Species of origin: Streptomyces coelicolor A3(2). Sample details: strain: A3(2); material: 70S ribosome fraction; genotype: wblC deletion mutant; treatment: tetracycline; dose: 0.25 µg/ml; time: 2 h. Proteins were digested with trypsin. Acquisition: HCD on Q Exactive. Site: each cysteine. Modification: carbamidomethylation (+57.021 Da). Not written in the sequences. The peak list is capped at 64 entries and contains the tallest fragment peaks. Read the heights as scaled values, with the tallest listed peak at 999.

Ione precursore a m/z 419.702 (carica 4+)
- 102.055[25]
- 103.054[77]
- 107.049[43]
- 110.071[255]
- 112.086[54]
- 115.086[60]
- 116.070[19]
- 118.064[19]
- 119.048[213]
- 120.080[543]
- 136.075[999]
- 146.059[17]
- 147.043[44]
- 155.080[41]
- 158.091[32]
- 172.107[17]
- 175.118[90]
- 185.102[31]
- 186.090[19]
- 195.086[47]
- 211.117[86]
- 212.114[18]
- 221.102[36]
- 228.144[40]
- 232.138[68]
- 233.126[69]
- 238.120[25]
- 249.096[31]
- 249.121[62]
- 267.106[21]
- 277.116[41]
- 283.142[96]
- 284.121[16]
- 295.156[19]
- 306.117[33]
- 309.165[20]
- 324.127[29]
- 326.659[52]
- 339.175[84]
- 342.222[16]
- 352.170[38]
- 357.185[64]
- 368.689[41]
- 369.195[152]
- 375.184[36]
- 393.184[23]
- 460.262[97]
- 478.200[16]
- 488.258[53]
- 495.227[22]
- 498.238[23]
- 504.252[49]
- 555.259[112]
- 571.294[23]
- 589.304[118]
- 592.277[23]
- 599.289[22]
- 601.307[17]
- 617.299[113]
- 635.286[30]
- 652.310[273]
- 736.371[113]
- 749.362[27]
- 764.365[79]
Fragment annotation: y1 +R = 175.118 | y2 +G = 232.138 | y3 +H = 369.195 | y3^2+ = 185.102 | y4 +E = 498.238 | y5 +G = 555.259 | y6 +P = 652.310 | y6^2+ = 326.659 | y7 +P = 749.362 | y7^2+ = 375.184 | b6 = 764.365 | y1-NH3 = 158.091 | y3-NH3 = 352.170 | y6-NH3 = 635.286 | a2 = 283.142 | a6 = 736.371 | internal PG = 155.080 | internal HG = 195.086 | internal AR = 228.144 | internal EH-H2O = 249.096 | internal FE-CO = 249.121 | internal EH = 267.106 | internal FE = 277.116 | internal PGE = 284.121 | internal GEH-H2O = 306.117 | internal GEH = 324.127 | internal EAR-H2O = 339.175 | internal EAR = 357.185 | internal PGEHG = 478.200 | internal ARPY = 488.258 | internal FEAR = 504.252 | imm(E) = 102.055 | imm(H) = 110.071 | imm(R-NH3) = 112.086 | imm(F) = 120.080 | imm(Y) = 136.075
Best hit: YFEARPYPPGEHGR
Confidence: very high, 99%
Chemical formula: C77H106N22O21
Monoisotopic mass: 1674.7903 Da
Bonds covered: 8 of 13
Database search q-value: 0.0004